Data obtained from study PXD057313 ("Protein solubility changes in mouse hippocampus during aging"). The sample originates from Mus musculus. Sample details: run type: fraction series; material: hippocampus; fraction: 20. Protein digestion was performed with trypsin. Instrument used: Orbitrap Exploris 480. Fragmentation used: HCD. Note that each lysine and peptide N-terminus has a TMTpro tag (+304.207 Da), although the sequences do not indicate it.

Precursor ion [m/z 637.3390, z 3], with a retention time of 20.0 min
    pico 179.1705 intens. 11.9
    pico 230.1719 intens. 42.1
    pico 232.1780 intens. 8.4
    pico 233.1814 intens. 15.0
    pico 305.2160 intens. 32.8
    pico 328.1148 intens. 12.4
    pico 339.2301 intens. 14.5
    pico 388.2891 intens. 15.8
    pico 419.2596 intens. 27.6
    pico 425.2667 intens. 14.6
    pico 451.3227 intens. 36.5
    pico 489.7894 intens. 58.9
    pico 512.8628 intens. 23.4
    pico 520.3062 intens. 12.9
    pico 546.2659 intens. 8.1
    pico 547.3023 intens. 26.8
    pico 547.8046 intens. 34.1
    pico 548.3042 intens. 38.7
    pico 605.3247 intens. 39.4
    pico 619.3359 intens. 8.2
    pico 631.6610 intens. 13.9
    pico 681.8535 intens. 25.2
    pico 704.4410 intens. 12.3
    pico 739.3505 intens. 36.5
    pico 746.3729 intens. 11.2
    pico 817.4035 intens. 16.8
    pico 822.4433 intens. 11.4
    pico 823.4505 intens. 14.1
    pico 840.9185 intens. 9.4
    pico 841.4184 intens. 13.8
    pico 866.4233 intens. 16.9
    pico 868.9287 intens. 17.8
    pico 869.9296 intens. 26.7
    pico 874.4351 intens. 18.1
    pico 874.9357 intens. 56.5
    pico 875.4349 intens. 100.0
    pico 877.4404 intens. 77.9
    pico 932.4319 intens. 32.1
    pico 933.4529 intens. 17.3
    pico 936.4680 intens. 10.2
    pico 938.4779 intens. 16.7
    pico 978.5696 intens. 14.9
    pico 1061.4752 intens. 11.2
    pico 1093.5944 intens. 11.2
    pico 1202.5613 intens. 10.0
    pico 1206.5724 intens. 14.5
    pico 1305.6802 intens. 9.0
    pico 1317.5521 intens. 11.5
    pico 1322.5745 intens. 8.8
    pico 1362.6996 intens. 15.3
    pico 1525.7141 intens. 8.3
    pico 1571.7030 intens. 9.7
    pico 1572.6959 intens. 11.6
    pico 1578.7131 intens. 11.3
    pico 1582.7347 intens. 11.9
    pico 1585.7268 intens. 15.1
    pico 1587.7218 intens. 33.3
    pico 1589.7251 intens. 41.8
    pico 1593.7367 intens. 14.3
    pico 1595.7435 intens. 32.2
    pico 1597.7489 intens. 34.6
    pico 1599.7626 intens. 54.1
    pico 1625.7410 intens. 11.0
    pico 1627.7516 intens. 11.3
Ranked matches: {"NEGPDDEQNRK": "near certain, 99%"}
Formula: C66[13C]14H130N20[15N]4O29 | Calculated mass: 1908.9787 Da | Matched intensity: 35% | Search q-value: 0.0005 | Organism: Mus musculus | Residues the ladder does not order: P4-D5, Q8-R10
Annotated peaks:
* 305.2160 = whole tag
* 328.1148 = int PDD
* 419.2596 = b1
* 425.2667 = y4^2+
* 451.3227 = y1
* 489.7894 = y5^2+
* 520.3062 = a2
* 547.3023 = y6^2+
* 547.8046 = y6^2+ M+1
* 548.3042 = b2
* 605.3247 = b3
* 631.6610 = precursor-NH3^3+
* 681.8535 = y9^2+
* 704.4410 = y3-NH3
* 746.3729 = y10^2+
* 817.4035 = b5
* 932.4319 = b6
* 978.5696 = y5
* 1061.4752 = b7
* 1093.5944 = y6
* 1305.6802 = y8
* 1362.6996 = y9